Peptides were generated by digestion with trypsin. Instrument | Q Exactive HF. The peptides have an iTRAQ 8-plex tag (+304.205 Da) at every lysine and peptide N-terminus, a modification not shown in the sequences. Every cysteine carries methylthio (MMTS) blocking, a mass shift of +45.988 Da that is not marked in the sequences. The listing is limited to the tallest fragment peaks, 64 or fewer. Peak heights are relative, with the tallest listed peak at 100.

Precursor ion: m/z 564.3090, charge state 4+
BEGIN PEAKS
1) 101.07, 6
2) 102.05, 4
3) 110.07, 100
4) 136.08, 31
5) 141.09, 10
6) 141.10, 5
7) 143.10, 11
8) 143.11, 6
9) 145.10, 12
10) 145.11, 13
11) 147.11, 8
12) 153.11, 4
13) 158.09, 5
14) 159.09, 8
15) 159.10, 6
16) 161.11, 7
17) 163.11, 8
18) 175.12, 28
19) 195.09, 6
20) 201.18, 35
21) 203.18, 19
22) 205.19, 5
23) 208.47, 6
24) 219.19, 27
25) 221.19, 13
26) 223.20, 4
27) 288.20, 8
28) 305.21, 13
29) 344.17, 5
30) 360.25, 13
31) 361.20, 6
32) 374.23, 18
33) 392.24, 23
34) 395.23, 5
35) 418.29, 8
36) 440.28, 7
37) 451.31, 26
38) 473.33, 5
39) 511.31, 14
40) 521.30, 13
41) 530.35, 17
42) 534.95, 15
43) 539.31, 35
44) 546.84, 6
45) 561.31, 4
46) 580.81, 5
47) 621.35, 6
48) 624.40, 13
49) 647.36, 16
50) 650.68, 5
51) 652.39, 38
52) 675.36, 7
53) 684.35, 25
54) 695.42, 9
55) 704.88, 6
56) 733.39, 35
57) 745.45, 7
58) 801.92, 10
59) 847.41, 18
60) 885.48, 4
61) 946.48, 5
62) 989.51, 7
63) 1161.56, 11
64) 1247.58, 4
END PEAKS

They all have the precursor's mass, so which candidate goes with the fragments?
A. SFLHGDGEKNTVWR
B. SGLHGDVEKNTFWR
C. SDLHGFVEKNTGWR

Select A (SFLHGDGEKNTVWR). Number of matched b and y ions: 13 for A, 3 for B and 4 for C.

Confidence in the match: very strong, 99%
Explained peaks:
m/z 110.07: imm. H
m/z 652.39: b3
m/z 539.31: b2
m/z 733.39: y10^2+
m/z 175.12: y1
m/z 392.24: b1
m/z 647.36: y8^2+
m/z 534.95: y11^3+
m/z 511.31: a2
m/z 521.30: b2-18
m/z 624.40: a3
m/z 305.21: tag ion
m/z 801.92: y11^2+
m/z 159.09: imm. W
m/z 675.36: y5
m/z 704.88: y9^2+
m/z 361.20: y2
m/z 195.09: int HG
m/z 395.23: b4^2+
m/z 158.09: y1-17
m/z 344.17: y2-17
m/z 561.31: y4
m/z 102.05: imm. E